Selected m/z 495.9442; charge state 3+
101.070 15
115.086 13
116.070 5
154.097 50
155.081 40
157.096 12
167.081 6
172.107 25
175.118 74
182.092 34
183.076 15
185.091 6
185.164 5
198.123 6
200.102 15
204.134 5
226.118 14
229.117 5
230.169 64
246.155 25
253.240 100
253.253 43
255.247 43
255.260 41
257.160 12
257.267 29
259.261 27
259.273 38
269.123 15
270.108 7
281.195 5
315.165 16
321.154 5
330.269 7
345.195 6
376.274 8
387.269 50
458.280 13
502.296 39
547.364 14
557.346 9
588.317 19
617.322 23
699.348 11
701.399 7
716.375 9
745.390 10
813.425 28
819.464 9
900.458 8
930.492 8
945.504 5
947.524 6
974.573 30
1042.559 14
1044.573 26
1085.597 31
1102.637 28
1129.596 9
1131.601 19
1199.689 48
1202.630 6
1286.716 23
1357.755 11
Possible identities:
- QASPQK[TMT6plex]DDLVR (confidence 99%)
Modifications: a TMT 6/10/11-plex tag on K6; Molecular formula: C60[13C]4H109N18[15N]O21; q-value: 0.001; Protein match: Vitellogenin (MGAL_10B083961, A0A8B6F3S5); Taxon: Mytilus galloprovincialis; Observed mass: 1484.811 Da; Order taken from the database: L9-V10
What each peak is: {"101.07": "a1", "172.11": "a2", "175.12": "y1", "182.09": "b2-H2O", "183.08": "b2-NH3", "200.10": "b2", "230.17": "intact tag", "257.16": "y2-NH3", "269.12": "b3-H2O", "270.11": "b3-NH3", "387.27": "y3", "502.30": "y4", "588.32": "int(K[TMT6plex]DD)", "617.32": "y5", "701.40": "int(K[TMT6plex]DDL)", "716.38": "int(QK[TMT6plex]DD)", "813.43": "int(PQK[TMT6plex]DD)", "974.57": "y6", "1102.64": "y7", "1199.69": "y8", "1286.72": "y9", "1357.76": "y10"}

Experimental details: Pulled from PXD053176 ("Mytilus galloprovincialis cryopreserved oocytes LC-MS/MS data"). Taxonomy: Mytilus galloprovincialis. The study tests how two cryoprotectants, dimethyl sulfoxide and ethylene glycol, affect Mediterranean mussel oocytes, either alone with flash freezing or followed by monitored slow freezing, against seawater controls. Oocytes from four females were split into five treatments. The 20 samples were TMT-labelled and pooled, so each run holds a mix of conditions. The sample: material: oocytes; multiplexed conditions: seawater control, DMSO 1.5 M, ethylene glycol 1.5 M, each cryoprotectant with flash freezing or monitored slow freezing; fraction: 1. Enzyme: trypsin. Acquisition instrument: LTQ Orbitrap Elite.